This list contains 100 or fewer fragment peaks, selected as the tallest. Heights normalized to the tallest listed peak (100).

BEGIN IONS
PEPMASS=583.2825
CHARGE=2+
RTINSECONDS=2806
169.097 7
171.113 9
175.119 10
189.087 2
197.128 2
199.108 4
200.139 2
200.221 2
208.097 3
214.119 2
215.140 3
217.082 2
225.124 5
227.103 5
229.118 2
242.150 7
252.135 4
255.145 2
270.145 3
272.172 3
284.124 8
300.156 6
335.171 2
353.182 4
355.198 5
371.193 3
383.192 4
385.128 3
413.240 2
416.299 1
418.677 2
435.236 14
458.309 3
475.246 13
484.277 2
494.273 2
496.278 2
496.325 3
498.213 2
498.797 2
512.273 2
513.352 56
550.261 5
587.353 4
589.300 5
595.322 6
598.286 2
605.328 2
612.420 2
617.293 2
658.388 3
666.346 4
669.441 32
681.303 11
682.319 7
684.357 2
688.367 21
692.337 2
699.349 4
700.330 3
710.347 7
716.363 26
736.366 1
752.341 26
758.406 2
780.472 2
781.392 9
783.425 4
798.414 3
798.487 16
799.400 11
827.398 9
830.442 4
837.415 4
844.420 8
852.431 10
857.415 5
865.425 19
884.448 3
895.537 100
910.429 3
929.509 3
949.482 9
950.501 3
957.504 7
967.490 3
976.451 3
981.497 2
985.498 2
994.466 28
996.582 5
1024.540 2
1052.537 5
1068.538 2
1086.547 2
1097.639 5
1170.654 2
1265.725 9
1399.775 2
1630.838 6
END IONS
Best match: TDPAVEQFMK
Reliability: fairly confident
Matched intensity: 7% | Neutral mass: 1164.550 Da
Fragment assignments: 475.246 is y8 2+, 852.431 is y7, 781.392 is y6, 949.482 is y8, 682.319 is y5, 217.082 is b2, 189.087 is a2
Likely interfering peptide: AVELAMDYPR, charge 2, m/z 582.79; its peaks: 171.113 is b2, 175.119 is y1, 272.172 is y2, 300.156 is b3, 413.240 is b4, 435.236 is y3, 484.277 is b5, 550.261 is y4, 681.303 is y5, 752.341 is y6, 865.425 is y7, 994.466 is y8

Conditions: The sample: organism: Treponema phagedenis; material: cell pellet. Proteins were proteolysed with trypsin. The instrument was Q Exactive.